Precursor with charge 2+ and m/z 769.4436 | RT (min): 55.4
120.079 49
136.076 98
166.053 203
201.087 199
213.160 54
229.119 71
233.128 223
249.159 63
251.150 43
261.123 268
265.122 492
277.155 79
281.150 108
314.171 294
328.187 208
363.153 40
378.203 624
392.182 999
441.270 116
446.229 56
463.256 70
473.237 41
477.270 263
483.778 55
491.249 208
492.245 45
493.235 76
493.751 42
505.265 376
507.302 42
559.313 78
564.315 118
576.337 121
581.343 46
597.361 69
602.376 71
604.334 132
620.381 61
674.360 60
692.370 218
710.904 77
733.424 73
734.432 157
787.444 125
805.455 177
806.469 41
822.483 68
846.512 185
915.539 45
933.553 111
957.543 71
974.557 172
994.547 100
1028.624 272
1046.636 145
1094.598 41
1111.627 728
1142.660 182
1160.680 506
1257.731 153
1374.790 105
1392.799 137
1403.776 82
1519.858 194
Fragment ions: 136.08 = Y immonium, 201.09 = b2, 233.13 = internal PY-CO, 251.15 = internal IH, 261.12 = internal PY, 281.15 = y2, 314.17 = b3, 378.20 = y3, 492.25 = y4, 507.30 = internal HQLK, 564.32 = b5, 674.36 = b6-H2O, 692.37 = b6, 710.90 = b12^2, 733.42 = y6, 787.44 = b7-H2O, 805.46 = b7, 846.51 = y7, 915.54 = b8-H2O, 933.55 = b8, 957.54 = y8-NH3, 1028.62 = b9-H2O, 1046.64 = b9, 1094.60 = y9-NH3, 1111.63 = y9, 1142.66 = b10-H2O, 1160.68 = b10, 1257.73 = b11, 1403.78 = b12-NH3
Sequence: EALIHQLKINPYV (prob. 99%)
Molecular formula: C72H116N18O19
Calculated mass: 1536.8664 Da
Cleavages seen: 11 of 12
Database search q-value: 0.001
Protein match: Leucyl-cystinyl aminopeptidase (LNPEP, Q9UIQ6)
Location: 710-722
Order not fixed by the main ion series: E1-A2

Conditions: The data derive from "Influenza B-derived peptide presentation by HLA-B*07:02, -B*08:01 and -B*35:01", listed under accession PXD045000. Organism of origin: Homo sapiens. No protease step here; the peptides were measured undigested. Spectra were acquired on Q Exactive.